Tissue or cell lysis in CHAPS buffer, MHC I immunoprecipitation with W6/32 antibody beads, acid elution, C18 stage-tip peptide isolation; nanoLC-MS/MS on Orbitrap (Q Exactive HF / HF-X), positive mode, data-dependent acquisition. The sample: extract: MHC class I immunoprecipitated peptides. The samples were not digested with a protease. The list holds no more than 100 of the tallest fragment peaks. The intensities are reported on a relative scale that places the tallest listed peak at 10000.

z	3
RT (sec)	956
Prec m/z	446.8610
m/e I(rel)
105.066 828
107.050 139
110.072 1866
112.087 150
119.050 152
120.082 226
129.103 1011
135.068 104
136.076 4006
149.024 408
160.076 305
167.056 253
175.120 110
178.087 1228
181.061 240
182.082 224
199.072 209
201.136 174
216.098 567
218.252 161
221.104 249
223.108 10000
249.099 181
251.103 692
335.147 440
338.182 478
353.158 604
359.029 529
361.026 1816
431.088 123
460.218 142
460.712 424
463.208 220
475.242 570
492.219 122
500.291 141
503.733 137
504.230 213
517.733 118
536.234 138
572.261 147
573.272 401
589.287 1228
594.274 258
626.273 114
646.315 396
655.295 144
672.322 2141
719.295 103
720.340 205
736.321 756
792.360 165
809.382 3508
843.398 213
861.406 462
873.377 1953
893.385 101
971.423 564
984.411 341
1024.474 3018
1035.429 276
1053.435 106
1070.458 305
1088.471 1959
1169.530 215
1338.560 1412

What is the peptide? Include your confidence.
SYSQHM[Oxidation]NHRY
ID confidence: 0.99

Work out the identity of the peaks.
182.082 → y(1)
338.182 → y(2)
475.242 → y(3)
589.287 → y(4)
736.321 → y(5)
873.377 → y(6)
1088.471 → y(8)
626.273 → y(9)^2+
251.103 → b(2)
572.261 → y(4)-17
672.322 → y(5)-64
719.295 → y(5)-17
809.382 → y(6)-64
984.411 → y(7)-17
1024.474 → y(8)-64
1070.458 → y(8)-18
594.274 → y(9)-64^2+
223.108 → a(2)
1338.560 → precursor
216.098 → int SQ
335.147 → int SQH-18
353.158 → int SQH
110.072 → imm(H)
112.087 → imm(R-17)
136.076 → imm(Y)